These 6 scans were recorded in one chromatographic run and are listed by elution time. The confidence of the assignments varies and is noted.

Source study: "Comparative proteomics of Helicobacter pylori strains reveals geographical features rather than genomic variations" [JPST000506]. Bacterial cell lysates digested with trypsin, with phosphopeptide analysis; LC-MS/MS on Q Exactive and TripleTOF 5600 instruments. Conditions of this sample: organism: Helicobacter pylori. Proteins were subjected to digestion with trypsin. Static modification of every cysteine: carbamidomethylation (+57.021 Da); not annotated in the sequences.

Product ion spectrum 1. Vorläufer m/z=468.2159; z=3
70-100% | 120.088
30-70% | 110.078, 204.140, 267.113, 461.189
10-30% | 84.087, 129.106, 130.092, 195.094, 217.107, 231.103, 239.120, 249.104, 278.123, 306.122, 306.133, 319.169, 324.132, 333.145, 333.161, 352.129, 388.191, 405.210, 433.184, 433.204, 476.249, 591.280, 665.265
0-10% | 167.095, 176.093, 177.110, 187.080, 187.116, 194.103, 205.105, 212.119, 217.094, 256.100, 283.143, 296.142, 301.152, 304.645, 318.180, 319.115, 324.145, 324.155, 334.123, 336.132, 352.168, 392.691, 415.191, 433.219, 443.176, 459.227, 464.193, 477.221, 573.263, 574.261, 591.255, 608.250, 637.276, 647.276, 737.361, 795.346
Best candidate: HEGHFGFN(+0.98)ASNGK, 85% / HEGHFGFNASNGK with an M+1 precursor, 15%
A deamidated peptide is hard to tell from a heavier isotope of the unmodified one.
PTMs: deamidation on N8; Theoretical neutral mass: 1401.6062 Da; Precursor error: +14.0 ppm; Observed mass: 1401.626 Da
Ion assignments (first sequence): 318.180 (y_3), 405.210 (y_4), 476.249 (y_5), 591.280 (y_6), 296.142 (y_6^2), 267.113 (b_2), 324.132 (b_3), 461.189 (b_4), 333.145 (b_6^2), 464.193 (b_8^2), 301.152 (y_3-17), 194.103 (y_4-18^2), 459.227 (y_5-17), 573.263 (y_6-18), 306.122 (b_3-18), 443.176 (b_4-18), 647.276 (b_6-18), 352.168 (internal-FGF)

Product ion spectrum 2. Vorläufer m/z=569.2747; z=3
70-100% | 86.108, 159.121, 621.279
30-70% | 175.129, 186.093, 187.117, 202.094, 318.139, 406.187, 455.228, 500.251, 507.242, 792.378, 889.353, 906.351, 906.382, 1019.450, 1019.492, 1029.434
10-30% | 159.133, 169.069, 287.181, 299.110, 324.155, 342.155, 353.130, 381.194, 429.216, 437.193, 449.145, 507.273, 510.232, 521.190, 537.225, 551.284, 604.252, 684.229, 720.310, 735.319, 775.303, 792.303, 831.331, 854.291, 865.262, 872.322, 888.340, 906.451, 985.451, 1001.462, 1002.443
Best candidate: SVAN(+0.98)SNIINGNNTACR, 30% / SVANSNIINGNNTACR with an M+1 precursor, 30% / SVANSN(+0.98)IINGNNTACR, 25%
A deamidated peptide is hard to tell from a heavier isotope of the unmodified one.
Observed mass: 1704.802 Da
Ion assignments (first sequence): 406.187 (y_3), 507.242 (y_4), 621.279 (y_5), 735.319 (y_6), 906.382 (y_8), 1019.450 (y_9), 510.232 (y_9^2), 604.252 (y_5-17), 775.303 (y_7-17), 889.353 (y_8-17), 1001.462 (y_9-18), 1002.443 (y_9-17)

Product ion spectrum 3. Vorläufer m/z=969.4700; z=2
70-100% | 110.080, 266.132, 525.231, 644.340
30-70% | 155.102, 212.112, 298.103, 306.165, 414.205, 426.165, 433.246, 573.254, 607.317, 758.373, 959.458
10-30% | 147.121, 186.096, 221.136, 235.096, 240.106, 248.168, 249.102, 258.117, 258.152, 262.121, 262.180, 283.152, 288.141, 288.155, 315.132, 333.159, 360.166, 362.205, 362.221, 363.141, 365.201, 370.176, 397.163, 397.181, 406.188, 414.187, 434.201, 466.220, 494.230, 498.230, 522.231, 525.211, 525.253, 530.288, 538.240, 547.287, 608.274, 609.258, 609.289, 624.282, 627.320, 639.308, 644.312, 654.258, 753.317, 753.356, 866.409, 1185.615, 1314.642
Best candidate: no peptide assigned
Observed mass: 1936.925 Da

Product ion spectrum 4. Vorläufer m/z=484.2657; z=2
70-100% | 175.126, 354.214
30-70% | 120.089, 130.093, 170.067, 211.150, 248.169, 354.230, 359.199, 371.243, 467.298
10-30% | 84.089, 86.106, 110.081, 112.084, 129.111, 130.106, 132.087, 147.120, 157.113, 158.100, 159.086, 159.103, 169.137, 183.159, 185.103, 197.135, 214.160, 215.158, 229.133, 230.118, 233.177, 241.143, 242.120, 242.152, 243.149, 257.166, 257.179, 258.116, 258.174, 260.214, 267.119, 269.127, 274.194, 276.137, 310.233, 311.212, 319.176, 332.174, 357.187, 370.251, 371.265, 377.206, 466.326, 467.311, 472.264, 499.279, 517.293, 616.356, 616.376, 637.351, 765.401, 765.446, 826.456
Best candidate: no reliable match
Observed mass: 966.517 Da

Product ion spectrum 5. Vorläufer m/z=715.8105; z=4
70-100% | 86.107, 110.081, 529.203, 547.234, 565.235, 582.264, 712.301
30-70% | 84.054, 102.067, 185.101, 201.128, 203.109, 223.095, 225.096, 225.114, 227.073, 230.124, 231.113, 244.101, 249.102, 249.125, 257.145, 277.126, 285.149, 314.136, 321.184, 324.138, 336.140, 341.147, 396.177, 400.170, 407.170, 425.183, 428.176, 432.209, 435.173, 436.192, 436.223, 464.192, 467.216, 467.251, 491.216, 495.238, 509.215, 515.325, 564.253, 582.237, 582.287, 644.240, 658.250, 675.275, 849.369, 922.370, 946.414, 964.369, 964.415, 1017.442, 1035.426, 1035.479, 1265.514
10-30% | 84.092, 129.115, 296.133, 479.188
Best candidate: TQQHSPQDLSNEETTEAN(+0.98)HFEDSSK, 80%
Observed mass: 2859.213 Da
Ion assignments: 712.301 (y_6), 849.369 (y_7), 425.183 (y_7^2), 964.415 (y_8), 1035.426 (y_9), 1265.514 (y_11), 495.238 (b_4), 582.264 (b_5), 1035.479 (b_9), 547.234 (y_5-18), 1017.442 (y_9-18), 509.215 (y_9-18^2), 675.275 (y_12-17^2), 341.147 (b_3-17), 564.253 (b_5-18), 565.235 (b_5-17), 428.176 (internal-SPQD), 529.203 (internal-N(+0.98)HFE)

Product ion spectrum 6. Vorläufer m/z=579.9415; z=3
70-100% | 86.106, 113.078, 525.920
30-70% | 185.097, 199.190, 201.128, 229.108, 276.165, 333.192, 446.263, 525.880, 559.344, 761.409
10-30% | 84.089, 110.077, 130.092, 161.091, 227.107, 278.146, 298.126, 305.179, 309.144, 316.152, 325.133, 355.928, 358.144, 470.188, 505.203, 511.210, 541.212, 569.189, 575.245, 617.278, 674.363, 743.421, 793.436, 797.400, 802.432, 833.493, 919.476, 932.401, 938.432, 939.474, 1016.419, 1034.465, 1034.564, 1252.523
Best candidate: GMTTNAQN(+0.98)GTSDLLGEK, 70% / GMTTNAQNGTSDLLGEK with an M+1 precursor, 10% / GMTTN(+0.98)AQNGTSDLLGEK, 5%
A deamidated peptide is hard to tell from a heavier isotope of the unmodified one.
Observed mass: 1736.803 Da
Ion assignments (first sequence): 446.263 (y_4), 559.344 (y_5), 674.363 (y_6), 761.409 (y_7), 919.476 (y_9), 505.203 (b_5), 316.152 (y_3-17)